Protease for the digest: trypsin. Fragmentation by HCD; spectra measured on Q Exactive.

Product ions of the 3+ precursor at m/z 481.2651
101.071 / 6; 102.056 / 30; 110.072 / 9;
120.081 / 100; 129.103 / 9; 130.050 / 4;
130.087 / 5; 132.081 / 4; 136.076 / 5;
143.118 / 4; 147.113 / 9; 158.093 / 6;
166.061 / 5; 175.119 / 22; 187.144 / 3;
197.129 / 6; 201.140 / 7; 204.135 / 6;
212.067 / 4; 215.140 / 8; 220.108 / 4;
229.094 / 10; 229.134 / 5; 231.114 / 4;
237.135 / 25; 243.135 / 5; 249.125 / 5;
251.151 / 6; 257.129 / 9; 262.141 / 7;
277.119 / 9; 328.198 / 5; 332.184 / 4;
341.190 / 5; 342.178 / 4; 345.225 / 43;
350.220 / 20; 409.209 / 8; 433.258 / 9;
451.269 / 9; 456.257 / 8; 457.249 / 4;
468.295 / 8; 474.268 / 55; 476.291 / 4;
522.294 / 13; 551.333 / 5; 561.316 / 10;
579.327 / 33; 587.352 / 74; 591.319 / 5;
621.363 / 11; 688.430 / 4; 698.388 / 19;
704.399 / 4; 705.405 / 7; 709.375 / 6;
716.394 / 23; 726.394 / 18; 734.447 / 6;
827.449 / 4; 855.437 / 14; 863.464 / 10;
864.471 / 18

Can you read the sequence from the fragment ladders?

The precursor is at m/z 481.2651, its charge is 3+, and its neutral mass is 1440.773 Da.

Take water plus a proton (19.018) as the start and read the y series from the C-terminus:
y1 175.119: +156.101 = R
y3 345.225: +170.106 = possibly A + V, or G + L/I (order not shown)
y4 474.268: +129.043 = E
y5 587.352: +113.084 = L/I
y6 716.394: +129.042 = E
y7 863.464: +147.070 = F
Gap from the last y ion to MH+: 578.32 = a stretch that the mass alone does not identify

b-ion series, N-terminus onward, starting at 1.007 (a proton):
b2 237.135: +236.128 = possibly H + V (order not shown)
b3 350.220: +113.085 = L/I
b4 451.269: +101.049 = T
b5 579.327: +128.058 = Q
b6 726.394: +147.067 = F
b7 855.437: +129.043 = E

These singly charged ions give only part of the sequence: [236.128]LTQFELE[170.106]R. Leu and Ile weigh the same, so both are written L.

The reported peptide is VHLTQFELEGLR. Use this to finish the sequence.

236.128 Da is VH, whose residues add up to 236.127.
170.106 Da is GL, whose residues add up to 170.106.
The whole peptide comes to 1440.773 Da, against 1440.773 measured.

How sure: 0.99
Fragment matches:
imm. Q	101.07
imm. E	102.06
imm. H	110.07
imm. F	120.08
y1-NH3	158.09
y1	175.12
int. LT-CO	187.14
int. LT-H2O	197.13
int. LT	215.14
b2	237.14
int. EL	243.14
int. FE-CO	249.13
int. HL	251.15
int. FE	277.12
y3-NH3	328.20
y3	345.23
b3	350.22
b4-H2O	433.26
b4	451.27
y4-H2O	456.26
y4	474.27
a5	551.33
b5-H2O	561.32
b5	579.33
y5	587.35
y6-H2O	698.39
b6-NH3	709.38
y6	716.39
b6	726.39
b7	855.44
y7	863.46